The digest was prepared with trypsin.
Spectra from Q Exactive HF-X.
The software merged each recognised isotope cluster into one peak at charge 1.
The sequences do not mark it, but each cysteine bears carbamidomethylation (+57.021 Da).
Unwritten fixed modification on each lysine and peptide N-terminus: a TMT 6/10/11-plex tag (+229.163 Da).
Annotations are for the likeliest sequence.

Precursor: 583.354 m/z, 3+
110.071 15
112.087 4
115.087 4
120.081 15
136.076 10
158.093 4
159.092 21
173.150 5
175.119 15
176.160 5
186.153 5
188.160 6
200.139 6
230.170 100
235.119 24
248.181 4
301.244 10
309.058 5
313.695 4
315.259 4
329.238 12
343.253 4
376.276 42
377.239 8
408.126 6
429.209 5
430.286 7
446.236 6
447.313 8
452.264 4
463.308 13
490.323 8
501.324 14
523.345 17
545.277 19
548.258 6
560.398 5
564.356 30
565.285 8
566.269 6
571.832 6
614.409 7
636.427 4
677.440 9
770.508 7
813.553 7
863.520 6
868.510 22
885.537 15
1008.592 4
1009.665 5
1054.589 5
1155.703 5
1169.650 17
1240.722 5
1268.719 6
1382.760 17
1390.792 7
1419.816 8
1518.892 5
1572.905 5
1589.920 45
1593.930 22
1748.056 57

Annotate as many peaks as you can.
imm R-NH3 112.087; imm W 159.092; tag ion 230.170; a1 301.244; b1 329.238; y1 376.276; b2 430.286; y2 463.308; b3 501.324; y3 564.356; b4 614.409; y4 677.440; b5 770.508; y5 863.520; b6-NH3 868.510; b6 885.537; b7-NH3 1054.589; b9-NH3 1268.719; y10 1419.816; precursor 1748.056

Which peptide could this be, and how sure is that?
VTALRDWITSK [99%]

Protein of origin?
Transmembrane protease serine 11E (TMPRSS11E, Q9UL52), residues 410 to 420.

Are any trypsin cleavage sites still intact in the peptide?
The chain stayed uncut after R5, which makes 1.